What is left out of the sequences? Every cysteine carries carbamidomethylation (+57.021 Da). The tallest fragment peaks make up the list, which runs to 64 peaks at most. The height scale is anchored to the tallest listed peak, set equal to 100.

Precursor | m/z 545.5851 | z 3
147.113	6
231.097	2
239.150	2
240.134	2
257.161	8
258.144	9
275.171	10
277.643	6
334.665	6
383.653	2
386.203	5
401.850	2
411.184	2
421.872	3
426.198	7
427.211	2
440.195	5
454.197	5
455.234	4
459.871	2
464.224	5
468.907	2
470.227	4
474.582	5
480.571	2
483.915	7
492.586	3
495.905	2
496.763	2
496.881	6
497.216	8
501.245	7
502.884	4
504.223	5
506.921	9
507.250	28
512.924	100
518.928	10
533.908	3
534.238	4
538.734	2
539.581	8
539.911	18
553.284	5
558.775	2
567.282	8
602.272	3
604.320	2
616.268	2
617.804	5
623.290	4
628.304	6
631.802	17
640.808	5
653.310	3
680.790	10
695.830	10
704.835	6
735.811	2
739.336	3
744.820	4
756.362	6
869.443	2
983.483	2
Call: DRRGS(+79.97)NLQSHEQK, 99%
Mods: phosphorylation on S5 | Elemental formula: C61H104N25O26P | Mass error: +0.8 ppm | Explained intensity: 60% | Bond coverage: 7 of 12 | Order not fixed by the main ion series: D1-S5, S9-H10
Fragment assignments: 147.113 -> y(1), 257.161 -> y(2)-H2O, 258.144 -> y(2)-NH3, 275.171 -> y(2), 277.643 -> b(5)-H3PO4++, 334.665 -> b(6)-H3PO4++, 383.653 -> b(6)++, 386.203 -> y(3)-H2O, 440.195 -> b(7)++, 455.234 -> b(8)-H3PO4++, 504.223 -> b(8)++, 512.924 -> precursor-H3PO4+++, 538.734 -> b(9)-H2O++, 539.581 -> precursor-H2O+++, 539.911 -> precursor-NH3+++, 567.282 -> b(10)-H3PO4++, 616.268 -> b(10)++, 628.304 -> y(5), 631.802 -> b(11)-H3PO4++, 680.790 -> b(11)++, 695.830 -> b(12)-H3PO4++, 735.811 -> b(12)-H2O++, 739.336 -> y(6)-NH3, 744.820 -> b(12)++, 756.362 -> y(6), 869.443 -> y(7), 983.483 -> y(8)

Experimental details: Species in the dataset: Saccharomyces cerevisiae and Homo sapiens. Sample details: extract: phosphopeptides (Fe(III)-IMAC enrichment). The instrument in this experiment was Orbitrap Fusion Lumos.